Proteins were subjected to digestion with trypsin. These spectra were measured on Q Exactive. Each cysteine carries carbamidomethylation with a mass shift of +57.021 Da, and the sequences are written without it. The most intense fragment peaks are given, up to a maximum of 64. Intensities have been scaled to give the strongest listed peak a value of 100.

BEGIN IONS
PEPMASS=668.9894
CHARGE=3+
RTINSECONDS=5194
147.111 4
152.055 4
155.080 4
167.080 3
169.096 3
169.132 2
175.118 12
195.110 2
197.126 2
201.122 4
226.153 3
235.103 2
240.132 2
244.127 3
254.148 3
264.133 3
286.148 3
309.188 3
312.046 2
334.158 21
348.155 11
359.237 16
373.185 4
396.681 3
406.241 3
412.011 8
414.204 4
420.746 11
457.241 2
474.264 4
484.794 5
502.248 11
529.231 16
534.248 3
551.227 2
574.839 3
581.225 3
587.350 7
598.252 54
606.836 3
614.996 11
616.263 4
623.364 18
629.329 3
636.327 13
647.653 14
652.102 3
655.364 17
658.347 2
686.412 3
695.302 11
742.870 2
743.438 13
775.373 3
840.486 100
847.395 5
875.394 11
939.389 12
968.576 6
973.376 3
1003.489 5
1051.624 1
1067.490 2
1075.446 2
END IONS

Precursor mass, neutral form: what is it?
(m/z − 1.00728) × 3 = 2003.946 Da.

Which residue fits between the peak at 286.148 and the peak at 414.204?
The interval measures 128.056 and matches glutamine (Q), residue mass 128.059.

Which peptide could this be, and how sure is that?
REQDS(+79.97)PPM(+15.99)KPGVLDAIR (prob. 99%)

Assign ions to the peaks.
175.12: y1+; 359.24: y3+; 474.26: y4+; 587.35: y5+; 686.41: y6+; 743.44: y7+; 840.49: y8+; 420.75: y8++; 968.58: y9+; 484.79: y9++; 606.84: y11++; 655.36: y12++; 286.15: b2+; 414.20: b3+; 529.23: b4+; 457.24: y4-NH3+; 574.84: y11-CH4SO++; 623.36: y12-CH4SO++; 598.25: b5-H3PO4+; 695.30: b6-H3PO4+; 348.16: b6-H3PO4++; 396.68: b7-H3PO4++; 939.39: b8-H3PO4+; 1067.49: b9-H3PO4+; 534.25: b9-H3PO4++; 636.33: p-H3PO4+++; 647.65: p-CH4SO+++; 155.08: internal-PG; 195.11: internal-PP; 226.15: internal-KP; 254.15: internal-PGV; 373.19: internal-PM(+15.99)K

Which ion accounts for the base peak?
Ion y8+ is the peak at m/z 840.486: the last 8 residues (PGVLDAIR), charge 1+.